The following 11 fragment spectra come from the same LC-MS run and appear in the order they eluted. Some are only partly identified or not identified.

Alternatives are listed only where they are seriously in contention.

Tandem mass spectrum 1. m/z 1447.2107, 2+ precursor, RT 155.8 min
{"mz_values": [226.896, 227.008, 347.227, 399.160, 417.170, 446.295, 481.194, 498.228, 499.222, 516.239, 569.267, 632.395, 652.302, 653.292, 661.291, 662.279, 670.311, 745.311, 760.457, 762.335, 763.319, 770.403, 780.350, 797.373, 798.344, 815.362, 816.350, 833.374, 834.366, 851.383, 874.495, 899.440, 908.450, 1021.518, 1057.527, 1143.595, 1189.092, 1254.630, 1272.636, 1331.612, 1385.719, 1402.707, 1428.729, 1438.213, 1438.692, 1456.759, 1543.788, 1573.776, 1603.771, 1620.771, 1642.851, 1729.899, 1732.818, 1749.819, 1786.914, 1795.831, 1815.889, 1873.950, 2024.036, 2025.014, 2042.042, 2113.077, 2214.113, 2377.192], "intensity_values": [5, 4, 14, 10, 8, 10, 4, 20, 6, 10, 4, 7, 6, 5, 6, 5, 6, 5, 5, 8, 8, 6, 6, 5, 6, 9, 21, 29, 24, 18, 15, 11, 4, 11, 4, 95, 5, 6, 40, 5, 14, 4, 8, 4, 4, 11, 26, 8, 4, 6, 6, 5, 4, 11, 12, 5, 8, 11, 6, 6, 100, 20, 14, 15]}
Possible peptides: {"SNNTVYTAPASGSVSAIEPGDNGASVVTVK with an M+1 precursor": "99%"}
PTMs: none
Intensity explained: 79%
Neutral mass: 2892.407 Da (M+1 peak)
Ions assigned: y3 (347.227), b4-H2O (399.160), b4 (417.170), y4 (446.295), b5-H2O (498.228), b5 (516.239), y6 (632.395), b6-H2O (661.291), b6-NH3 (662.279), y8 (760.457), b7-H2O (762.335), b7-NH3 (763.319), b7 (780.350), b8-H2O (833.374), b8-NH3 (834.366), b8 (851.383), y9 (874.495), y22²⁺ (1021.518), y12 (1143.595), y25²⁺ (1189.092), y13-H2O (1254.630), y13 (1272.636), b14-H2O (1331.612), y14 (1385.719), y15 (1456.759), y16 (1543.788), b17 (1620.771), y17 (1642.851), y18 (1729.899), b18 (1749.819), y19 (1786.914), y20 (1873.950), y22-H2O (2024.036), y22-NH3 (2025.014), y22 (2042.042), y23 (2113.077), y24 (2214.113), y25 (2377.192)

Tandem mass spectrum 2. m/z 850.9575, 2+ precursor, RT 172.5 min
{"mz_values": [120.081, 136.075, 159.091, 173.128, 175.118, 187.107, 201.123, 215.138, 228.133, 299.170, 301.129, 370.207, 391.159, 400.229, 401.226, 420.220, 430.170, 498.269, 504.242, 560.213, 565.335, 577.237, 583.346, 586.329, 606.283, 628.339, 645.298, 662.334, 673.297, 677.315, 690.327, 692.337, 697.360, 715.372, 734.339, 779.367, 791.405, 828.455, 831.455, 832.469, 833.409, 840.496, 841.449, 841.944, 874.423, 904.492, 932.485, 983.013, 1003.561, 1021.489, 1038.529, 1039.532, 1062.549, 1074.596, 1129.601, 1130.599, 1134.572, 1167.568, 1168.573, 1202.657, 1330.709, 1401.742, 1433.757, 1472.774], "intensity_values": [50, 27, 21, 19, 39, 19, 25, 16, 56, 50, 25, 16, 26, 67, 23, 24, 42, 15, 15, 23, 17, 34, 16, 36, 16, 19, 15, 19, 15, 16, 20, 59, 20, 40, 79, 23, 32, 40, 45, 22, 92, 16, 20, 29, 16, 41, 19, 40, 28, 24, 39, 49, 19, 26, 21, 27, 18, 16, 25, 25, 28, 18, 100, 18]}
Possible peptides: {"VQAAGAQAVLVGEALM[Oxidation]R with an M+1 precursor": "99%"}
PTMs: oxidation on M16
Intensity explained: 29%
Neutral mass: 1699.900 Da (M+1 peak)
Ions assigned: y1 (175.118), b2 (228.133), b3 (299.170), b4 (370.207), b6 (498.269), y12-H2O²⁺ (628.339), y6 (692.337), b8 (697.360), y7 (791.405), y8-CH4SO (840.496), prec-H2O²⁺ (841.449), prec-NH3²⁺ (841.944), y8 (904.492), y9 (1003.561), y10 (1074.596), y11 (1202.657), y13 (1330.709), y14 (1401.742), y15 (1472.774)

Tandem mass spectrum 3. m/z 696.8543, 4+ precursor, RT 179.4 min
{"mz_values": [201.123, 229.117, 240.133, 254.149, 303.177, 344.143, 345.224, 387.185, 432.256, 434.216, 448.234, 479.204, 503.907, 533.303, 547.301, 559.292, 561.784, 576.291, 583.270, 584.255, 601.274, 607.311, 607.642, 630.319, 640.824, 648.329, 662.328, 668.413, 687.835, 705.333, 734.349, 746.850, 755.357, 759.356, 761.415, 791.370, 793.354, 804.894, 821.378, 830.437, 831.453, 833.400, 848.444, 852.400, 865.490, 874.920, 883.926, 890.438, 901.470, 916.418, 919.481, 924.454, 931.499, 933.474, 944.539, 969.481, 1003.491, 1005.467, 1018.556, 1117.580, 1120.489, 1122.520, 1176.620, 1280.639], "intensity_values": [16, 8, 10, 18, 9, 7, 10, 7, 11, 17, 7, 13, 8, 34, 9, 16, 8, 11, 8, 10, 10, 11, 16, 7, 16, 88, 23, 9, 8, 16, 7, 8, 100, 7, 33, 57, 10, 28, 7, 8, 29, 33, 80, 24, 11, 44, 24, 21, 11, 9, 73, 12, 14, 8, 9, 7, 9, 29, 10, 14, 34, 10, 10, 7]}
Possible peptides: {"IK[Carbamidomethyl]RPESYWYNDVGTVASIDTSGIR": "50%", "IKRPE[Carbamidomethyl]SYWYNDVGTVASIDTSGIR": "10%"}
The peaks do not settle the modification site.
Neutral mass: 2783.388 Da
Ions assigned for the leading candidate: int(TV) (201.123), int(ID) (229.117), y3 (345.224), int(ASID) (387.185), y4 (432.256), b11³⁺ (503.907), y5 (533.303), b8²⁺ (559.292), y6-H2O (630.319), b9²⁺ (640.824), y6 (648.329), b11-NH3²⁺ (746.850), b11²⁺ (755.357), y7 (761.415), b12²⁺ (804.894), y8-H2O (830.437), b13²⁺ (833.400), y8 (848.444), b14-H2O²⁺ (874.920), b14²⁺ (883.926), y9-H2O (901.470), y9 (919.481), b15-H2O²⁺ (924.454), b7 (931.499), b17-H2O²⁺ (1003.491), y10 (1018.556), b8 (1117.580), y12 (1176.620), b9 (1280.639)

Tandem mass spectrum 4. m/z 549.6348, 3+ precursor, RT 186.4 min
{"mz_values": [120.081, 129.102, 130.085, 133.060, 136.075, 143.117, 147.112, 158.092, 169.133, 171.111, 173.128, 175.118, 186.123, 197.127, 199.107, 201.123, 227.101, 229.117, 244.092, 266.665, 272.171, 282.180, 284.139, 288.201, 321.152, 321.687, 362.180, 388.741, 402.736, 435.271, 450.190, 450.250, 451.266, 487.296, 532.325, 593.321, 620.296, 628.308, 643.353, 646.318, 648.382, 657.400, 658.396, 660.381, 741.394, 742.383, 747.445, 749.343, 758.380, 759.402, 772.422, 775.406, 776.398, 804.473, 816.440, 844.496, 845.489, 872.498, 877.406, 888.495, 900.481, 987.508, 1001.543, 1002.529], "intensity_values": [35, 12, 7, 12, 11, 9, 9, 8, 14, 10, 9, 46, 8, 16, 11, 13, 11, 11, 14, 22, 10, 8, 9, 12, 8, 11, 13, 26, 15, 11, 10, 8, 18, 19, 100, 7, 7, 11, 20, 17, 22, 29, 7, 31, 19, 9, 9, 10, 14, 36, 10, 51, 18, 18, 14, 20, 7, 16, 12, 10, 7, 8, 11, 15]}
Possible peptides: {"[Carbamidomethyl]-LKEMSLLDQPFIR": "70%", "LK[Carbamidomethyl]EMSLLDQPFIR": "15%"}
The peaks do not settle the modification site.
Neutral mass: 1645.883 Da
Ions assigned for the leading candidate: immonium F (120.081), a1 (143.117), y1-NH3 (158.092), b1 (171.111), int(SL-CO) (173.128), y1 (175.118), int(SL) (201.123), int(LD) (229.117), int(DQ) (244.092), y4²⁺ (266.665), b2-NH3 (282.180), y2 (288.201), y3 (435.271), y4 (532.325), b5-H2O (628.308), y5-NH3 (643.353), b5 (646.318), y5 (660.381), b6-H2O (741.394), b6-NH3 (742.383), y6-NH3 (758.380), b6 (759.402), y6 (775.406), a7 (844.496), b7 (872.498), y7 (888.495), b8 (987.508)

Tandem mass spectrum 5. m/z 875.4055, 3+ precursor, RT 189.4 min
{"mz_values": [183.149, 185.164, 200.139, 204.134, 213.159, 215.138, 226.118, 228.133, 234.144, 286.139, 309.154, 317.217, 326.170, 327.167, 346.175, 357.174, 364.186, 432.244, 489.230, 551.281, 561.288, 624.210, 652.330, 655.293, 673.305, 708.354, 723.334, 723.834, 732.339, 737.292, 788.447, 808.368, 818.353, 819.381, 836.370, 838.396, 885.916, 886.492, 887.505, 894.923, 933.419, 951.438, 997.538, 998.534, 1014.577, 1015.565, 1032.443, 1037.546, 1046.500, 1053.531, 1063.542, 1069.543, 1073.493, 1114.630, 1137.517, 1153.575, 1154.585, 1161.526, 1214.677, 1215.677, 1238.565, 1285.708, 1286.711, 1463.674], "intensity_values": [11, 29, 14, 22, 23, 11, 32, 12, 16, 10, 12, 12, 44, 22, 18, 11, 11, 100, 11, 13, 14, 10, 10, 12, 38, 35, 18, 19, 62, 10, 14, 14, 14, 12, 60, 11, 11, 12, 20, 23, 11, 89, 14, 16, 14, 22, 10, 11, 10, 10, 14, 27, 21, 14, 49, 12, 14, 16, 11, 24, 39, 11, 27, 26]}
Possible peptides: {"IVEESDYPIDPQTWN[Deamidated]QFEPTSK": "80%", "IVEESDYPIDPQTWNQ[Deamidated]FEPTSK": "15%"}
The peaks do not settle the modification site.
Neutral mass: 2623.195 Da
Ions assigned for the leading candidate: a2 (185.164), b2 (213.159), int(PQ) (226.118), y2 (234.144), int(PTS) (286.139), int(PQT-H2O) (309.154), int(PID) (326.170), int(PQT) (327.167), y4 (432.244), int(DYPI) (489.230), int(PIDPQ) (551.281), y5 (561.288), int(PIDPQT) (652.330), b6-H2O (655.293), b6 (673.305), y6 (708.354), y12-H2O²⁺ (723.334), y12-NH3²⁺ (723.834), y12²⁺ (732.339), a7 (808.368), b7-H2O (818.353), y7-NH3 (819.381), b7 (836.370), y15-H2O²⁺ (885.916), y15²⁺ (894.923), b8 (933.419), y8 (951.438), b9 (1046.500), y9 (1137.517), b10 (1161.526), y10 (1238.565), y12 (1463.674)

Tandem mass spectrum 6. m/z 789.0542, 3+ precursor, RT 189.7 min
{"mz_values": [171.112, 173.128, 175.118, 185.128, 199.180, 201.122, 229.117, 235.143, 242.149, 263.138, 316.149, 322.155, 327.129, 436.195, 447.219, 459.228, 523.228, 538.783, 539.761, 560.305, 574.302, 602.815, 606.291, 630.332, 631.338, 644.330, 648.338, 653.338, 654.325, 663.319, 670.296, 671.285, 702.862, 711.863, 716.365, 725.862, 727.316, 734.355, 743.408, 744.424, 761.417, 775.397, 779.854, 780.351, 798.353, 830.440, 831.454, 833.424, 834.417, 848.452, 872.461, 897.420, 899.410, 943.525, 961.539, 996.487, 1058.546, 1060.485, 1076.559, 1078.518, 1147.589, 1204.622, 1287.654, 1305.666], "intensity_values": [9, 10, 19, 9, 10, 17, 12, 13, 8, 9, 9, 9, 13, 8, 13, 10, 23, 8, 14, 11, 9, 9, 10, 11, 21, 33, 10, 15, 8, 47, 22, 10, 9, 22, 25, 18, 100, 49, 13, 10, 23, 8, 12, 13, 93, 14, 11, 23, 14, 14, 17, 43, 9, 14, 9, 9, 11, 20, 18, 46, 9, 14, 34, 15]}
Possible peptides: {"EVYK[Carbamidomethyl]ALSIDAGTYVAGFSNM[Oxidation]R": "70%"}
Neutral mass: 2364.141 Da
Ions assigned: int(VA) (171.112), y1 (175.118), int(AL) (185.128), a2 (201.122), b2 (229.117), int(VY-CO) (235.143), int(VY) (263.138), int(SID) (316.149), y2 (322.155), y3 (436.195), y4-CH4SO (459.228), y4 (523.228), b9²⁺ (538.783), b10²⁺ (574.302), b11²⁺ (602.815), b12-H2O²⁺ (644.330), b5 (648.338), b12²⁺ (653.338), y6-CH4SO (663.319), y5 (670.296), b13-H2O²⁺ (725.862), y6 (727.316), y7-CH4SO (734.355), b6-H2O (743.408), b6 (761.417), b14-H2O²⁺ (775.397), y7-H2O (780.351), y7 (798.353), b7-H2O (830.440), y8-CH4SO (833.424), b7 (848.452), y8 (897.420), b8-H2O (943.525), b8 (961.539), y9-CH4SO (996.487), b9-H2O (1058.546), y9 (1060.485), b9 (1076.559), b10 (1147.589), b11 (1204.622), b12-H2O (1287.654), b12 (1305.666)

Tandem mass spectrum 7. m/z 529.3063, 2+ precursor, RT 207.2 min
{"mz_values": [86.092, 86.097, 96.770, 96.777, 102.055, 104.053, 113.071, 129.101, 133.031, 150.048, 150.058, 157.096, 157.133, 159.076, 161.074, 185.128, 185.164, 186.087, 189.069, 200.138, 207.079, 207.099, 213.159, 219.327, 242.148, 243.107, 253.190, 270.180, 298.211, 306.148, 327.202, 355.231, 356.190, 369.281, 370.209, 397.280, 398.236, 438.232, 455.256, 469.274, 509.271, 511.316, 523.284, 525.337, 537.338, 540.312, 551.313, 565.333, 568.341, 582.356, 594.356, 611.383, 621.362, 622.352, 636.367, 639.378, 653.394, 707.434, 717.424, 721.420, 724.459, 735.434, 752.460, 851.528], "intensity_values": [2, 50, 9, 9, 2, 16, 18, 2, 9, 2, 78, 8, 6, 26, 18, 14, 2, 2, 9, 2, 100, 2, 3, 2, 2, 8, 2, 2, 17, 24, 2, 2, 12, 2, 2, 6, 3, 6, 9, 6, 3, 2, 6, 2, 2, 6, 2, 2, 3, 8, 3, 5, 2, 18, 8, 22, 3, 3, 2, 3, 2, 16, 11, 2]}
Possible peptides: {"IALVNAGIVGM": "99%"}
PTMs: none
Intensity explained: 72%
Neutral mass: 1056.598 Da
Ions assigned: immonium L/I (86.097), immonium M (104.053), int(VG-CO) (129.101), y1 (150.058), int(VG) (157.096), a2 (157.133), b2 (185.128), int(LV-CO) (185.164), int(NA) (186.087), y2-H2O (189.069), y2 (207.079), int(LV) (213.159), int(AGI) (242.148), int(NAG) (243.107), int(GIV) (270.180), b3 (298.211), y3 (306.148), int(LVN) (327.202), int(NAGI) (356.190), a4 (369.281), b4 (397.280), int(ALVN) (398.236), b5 (511.316), b6-NH3 (565.333), b6 (582.356), a7 (611.383), b7-H2O (621.362), b7-NH3 (622.352), b7 (639.378), b8-NH3 (735.434), b8 (752.460), b9 (851.528)

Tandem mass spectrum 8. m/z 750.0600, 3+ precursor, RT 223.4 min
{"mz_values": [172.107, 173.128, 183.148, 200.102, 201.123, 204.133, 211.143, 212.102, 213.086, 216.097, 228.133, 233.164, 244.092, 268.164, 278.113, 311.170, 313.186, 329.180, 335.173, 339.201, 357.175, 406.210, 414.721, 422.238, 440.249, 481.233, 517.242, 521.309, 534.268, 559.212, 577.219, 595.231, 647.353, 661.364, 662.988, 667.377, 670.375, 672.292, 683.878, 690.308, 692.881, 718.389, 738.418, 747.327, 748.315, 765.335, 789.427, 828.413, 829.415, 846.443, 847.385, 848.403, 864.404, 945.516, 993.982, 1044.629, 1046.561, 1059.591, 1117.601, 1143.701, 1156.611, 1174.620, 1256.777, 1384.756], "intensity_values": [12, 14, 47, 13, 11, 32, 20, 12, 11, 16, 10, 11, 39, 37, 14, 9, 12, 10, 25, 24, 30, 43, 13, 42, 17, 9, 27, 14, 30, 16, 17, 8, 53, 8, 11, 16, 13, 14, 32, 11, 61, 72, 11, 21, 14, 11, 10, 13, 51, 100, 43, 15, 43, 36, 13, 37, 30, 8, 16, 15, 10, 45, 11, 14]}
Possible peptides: {"ETYNSLGVPIGATVQAIQAMK[Carbamidomethyl]": "70%", "ETYNSLGVPIGATVQAIQAM[Carbamidomethyl]K": "5%"}
The peaks do not settle the modification site.
Neutral mass: 2247.158 Da
Ions assigned for the leading candidate: int(QA-CO) (172.107), int(SL-CO) (173.128), int(PI-CO) (183.148), int(QA) (200.102), int(SL) (201.123), y1 (204.133), int(PI) (211.143), b2-H2O (213.086), int(VQ) (228.133), int(PIG) (268.164), int(YN) (278.113), int(TVQ-H2O) (311.170), int(QAI) (313.186), int(TVQ) (329.180), y2 (335.173), int(PIGA) (339.201), y3 (406.210), int(PIGAT) (440.249), y4-NH3 (517.242), y4 (534.268), b5-H2O (577.219), b5 (595.231), y5 (647.353), y13-H2O²⁺ (683.878), b6-H2O (690.308), y13²⁺ (692.881), y6 (718.389), b7-H2O (747.327), b7-NH3 (748.315), b7 (765.335), y7-NH3 (829.415), y7 (846.443), b8-NH3 (847.385), b8 (864.404), y8 (945.516), y9 (1046.561), y10 (1117.601), y11-H2O (1156.611), y11 (1174.620), y13 (1384.756)

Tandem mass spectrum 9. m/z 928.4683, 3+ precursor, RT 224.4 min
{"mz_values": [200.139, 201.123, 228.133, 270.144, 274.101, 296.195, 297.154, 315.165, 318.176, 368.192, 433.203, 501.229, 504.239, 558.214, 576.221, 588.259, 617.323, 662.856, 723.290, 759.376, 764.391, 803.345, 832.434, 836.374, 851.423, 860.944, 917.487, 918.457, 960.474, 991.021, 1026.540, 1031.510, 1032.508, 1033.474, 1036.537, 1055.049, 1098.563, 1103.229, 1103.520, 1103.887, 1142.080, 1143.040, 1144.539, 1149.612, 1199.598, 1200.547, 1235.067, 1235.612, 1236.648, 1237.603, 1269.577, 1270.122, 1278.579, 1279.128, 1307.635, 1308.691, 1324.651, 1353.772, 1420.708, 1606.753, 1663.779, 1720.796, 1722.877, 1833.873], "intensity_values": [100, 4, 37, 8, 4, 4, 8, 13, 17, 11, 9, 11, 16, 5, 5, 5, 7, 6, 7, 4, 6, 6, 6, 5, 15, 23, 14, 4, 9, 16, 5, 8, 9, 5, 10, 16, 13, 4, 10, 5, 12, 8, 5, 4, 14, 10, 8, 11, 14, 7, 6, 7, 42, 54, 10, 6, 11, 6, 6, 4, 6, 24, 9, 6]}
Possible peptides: no reliable match
Neutral mass: 2782.383 Da

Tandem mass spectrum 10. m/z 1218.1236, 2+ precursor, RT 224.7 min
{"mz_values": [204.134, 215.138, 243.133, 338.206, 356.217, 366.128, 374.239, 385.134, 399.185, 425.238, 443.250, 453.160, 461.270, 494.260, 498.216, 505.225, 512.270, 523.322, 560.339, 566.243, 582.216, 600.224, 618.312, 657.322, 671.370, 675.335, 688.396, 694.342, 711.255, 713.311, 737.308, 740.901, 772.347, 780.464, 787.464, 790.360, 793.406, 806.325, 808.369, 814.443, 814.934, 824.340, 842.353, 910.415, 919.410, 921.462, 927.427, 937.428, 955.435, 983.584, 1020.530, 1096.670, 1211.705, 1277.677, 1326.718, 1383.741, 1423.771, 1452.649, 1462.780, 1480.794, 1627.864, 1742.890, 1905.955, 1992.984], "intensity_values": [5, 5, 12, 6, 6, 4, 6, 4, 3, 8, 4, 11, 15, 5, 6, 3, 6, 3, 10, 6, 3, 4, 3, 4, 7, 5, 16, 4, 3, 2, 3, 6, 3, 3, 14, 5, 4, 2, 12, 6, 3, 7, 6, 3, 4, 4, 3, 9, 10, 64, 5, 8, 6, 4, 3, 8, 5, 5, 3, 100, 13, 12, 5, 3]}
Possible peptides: unidentified
Neutral mass: 2434.233 Da

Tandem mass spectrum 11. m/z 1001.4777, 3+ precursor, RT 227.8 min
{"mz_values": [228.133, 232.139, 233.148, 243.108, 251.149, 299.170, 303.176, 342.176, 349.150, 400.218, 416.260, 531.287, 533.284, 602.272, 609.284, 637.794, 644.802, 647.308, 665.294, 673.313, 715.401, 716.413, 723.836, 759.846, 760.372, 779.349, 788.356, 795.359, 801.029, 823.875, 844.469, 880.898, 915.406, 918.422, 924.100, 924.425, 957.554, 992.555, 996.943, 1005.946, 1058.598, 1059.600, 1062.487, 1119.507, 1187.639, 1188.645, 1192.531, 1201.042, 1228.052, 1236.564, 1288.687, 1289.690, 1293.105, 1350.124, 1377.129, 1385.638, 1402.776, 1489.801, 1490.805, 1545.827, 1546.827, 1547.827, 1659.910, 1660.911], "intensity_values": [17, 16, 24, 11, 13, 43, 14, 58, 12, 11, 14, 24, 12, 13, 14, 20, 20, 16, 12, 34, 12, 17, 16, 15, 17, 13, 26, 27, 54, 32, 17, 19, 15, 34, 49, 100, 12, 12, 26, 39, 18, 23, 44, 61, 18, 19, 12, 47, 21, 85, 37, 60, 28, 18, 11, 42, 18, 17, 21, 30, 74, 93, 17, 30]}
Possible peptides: {"HIQSNH[Carbamidomethyl]GLSGDAATEANSYINYAINALT": "50%", "HIQSNHGLSGD[Carbamidomethyl]AATEANSYINYAINALT": "10%"}
The peaks do not settle the modification site.
Neutral mass: 3001.411 Da
Ions assigned for the leading candidate: int(IN) (228.133), y2 (233.148), b2 (251.149), int(AIN) (299.170), int(NYA) (349.150), y4-H2O (400.218), b11²⁺ (602.272), b12²⁺ (637.794), b13²⁺ (673.313), b14²⁺ (723.836), b15-H2O²⁺ (779.349), b15²⁺ (788.356), b16²⁺ (823.875), b17²⁺ (880.898), b18-H2O²⁺ (915.406), b18²⁺ (924.425), b19-H2O²⁺ (996.943), b19²⁺ (1005.946), b20²⁺ (1062.487), b21²⁺ (1119.507), b22-NH3²⁺ (1192.531), b22²⁺ (1201.042), b23-NH3²⁺ (1228.052), b23²⁺ (1236.564), b24²⁺ (1293.105), b25²⁺ (1350.124), b26-NH3²⁺ (1377.129), b26²⁺ (1385.638)

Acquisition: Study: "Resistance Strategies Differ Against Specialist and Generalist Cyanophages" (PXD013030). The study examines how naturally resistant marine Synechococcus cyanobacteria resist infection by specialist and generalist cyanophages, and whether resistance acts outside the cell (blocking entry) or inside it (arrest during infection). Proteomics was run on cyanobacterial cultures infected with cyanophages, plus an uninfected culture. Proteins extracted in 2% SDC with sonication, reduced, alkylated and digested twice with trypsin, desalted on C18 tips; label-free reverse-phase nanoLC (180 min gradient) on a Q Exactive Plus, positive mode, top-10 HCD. Sample details: organism: Synechococcus; treatment: cyanophage infection. For digestion, trypsin was used. Fragmentation method: HCD.